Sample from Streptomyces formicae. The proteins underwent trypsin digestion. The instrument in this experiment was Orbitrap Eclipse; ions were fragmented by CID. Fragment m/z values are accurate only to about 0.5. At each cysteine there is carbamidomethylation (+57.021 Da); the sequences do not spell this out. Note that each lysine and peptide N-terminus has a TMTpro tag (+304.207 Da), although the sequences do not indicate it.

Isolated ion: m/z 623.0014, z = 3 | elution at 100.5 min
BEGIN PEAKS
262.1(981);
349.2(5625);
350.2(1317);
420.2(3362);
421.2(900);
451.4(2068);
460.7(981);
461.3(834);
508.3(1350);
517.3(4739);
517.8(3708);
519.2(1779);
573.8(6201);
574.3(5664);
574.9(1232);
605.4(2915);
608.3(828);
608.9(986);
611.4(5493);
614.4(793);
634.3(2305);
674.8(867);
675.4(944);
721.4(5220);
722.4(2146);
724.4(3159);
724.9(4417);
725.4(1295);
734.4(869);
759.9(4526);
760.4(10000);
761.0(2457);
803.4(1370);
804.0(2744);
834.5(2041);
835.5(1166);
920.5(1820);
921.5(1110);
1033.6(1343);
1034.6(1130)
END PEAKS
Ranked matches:
1) WGSVGELLSDVASSR - high, 99%
Mass error: +0.9 ppm | Explained intensity: 54% | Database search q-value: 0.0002 | Residues the ladder does not order: W1-V4, G5-E6, S14-R15
Ions assigned:
BEGIN PEAKS
262.1(981) = y2+;
349.2(5625) = y3+;
350.2(1317) = y3+ iso1;
420.2(3362) = y4+;
421.2(900) = y4+ iso1;
451.4(2068) = none;
460.7(981) = b6++;
461.3(834) = none;
508.3(1350) = b7-H2O++;
517.3(4739) = b7++;
517.8(3708) = none;
519.2(1779) = y5+;
573.8(6201) = b8++;
574.3(5664) = none;
574.9(1232) = none;
605.4(2915) = none;
608.3(828) = none;
608.9(986) = none;
611.4(5493) = none;
614.4(793) = none;
634.3(2305) = y6+;
674.8(867) = b10++;
675.4(944) = none;
721.4(5220) = y7+;
722.4(2146) = y7+ iso1;
724.4(3159) = b11++;
724.9(4417) = none;
725.4(1295) = none;
734.4(869) = b4+;
759.9(4526) = b12++;
760.4(10000) = none;
761.0(2457) = none;
803.4(1370) = b13++;
804.0(2744) = none;
834.5(2041) = y8+;
835.5(1166) = y8+ iso1;
920.5(1820) = b6+;
921.5(1110) = b6+ iso1;
1033.6(1343) = b7+;
1034.6(1130) = none
END PEAKS